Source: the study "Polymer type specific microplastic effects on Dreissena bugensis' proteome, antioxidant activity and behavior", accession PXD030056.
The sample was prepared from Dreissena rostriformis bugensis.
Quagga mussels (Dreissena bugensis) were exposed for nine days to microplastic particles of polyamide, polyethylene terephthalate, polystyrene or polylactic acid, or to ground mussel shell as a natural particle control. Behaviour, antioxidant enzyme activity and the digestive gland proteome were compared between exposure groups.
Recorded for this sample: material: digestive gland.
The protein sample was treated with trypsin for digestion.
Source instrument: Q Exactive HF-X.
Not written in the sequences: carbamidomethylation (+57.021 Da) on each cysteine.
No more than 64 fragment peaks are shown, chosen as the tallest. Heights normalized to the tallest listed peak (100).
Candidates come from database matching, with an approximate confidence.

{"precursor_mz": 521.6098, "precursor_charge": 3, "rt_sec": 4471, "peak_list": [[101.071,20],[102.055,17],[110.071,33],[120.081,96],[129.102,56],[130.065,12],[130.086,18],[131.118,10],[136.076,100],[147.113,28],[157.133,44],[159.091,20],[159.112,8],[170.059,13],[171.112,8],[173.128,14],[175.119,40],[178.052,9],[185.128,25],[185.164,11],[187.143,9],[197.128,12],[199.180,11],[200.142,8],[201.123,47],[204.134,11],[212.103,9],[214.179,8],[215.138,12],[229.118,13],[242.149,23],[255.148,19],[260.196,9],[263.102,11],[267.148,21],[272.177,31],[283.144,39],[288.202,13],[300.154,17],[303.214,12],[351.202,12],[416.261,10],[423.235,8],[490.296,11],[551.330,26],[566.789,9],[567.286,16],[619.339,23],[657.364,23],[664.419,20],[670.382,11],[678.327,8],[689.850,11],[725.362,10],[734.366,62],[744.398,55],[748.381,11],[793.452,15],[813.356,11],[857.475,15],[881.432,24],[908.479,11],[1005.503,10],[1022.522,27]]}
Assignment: LADLQNDEITFRK [confident, 99%]
Elemental formula: C68H111N19O23; Calculated mass: 1561.8100 Da; Precursor error: -1.6 ppm; Share of listed intensity explained: 36%; Precursor neutral mass: 1561.808 Da; Peptide ends: one end was not made by the enzyme; Residues whose order the peaks leave open: L4-Q5, T10-F11
Labelled peaks:
ion	m/z
imm(Q)	101.071
imm(E)	102.055
imm(F)	120.081
y_1-H2O	129.102
y_1-NH3	130.086
y_1	147.113
a_2	157.133
b_2	185.128
b_3	300.154
y_2	303.214
y_4	551.330
y_9-H2O^2	566.789
y_9-NH3^2	567.286
y_5	664.419
y_11^2	689.850
y_12^2	725.362
y_6	793.452
y_7	908.479
y_8-NH3	1005.503
y_8	1022.522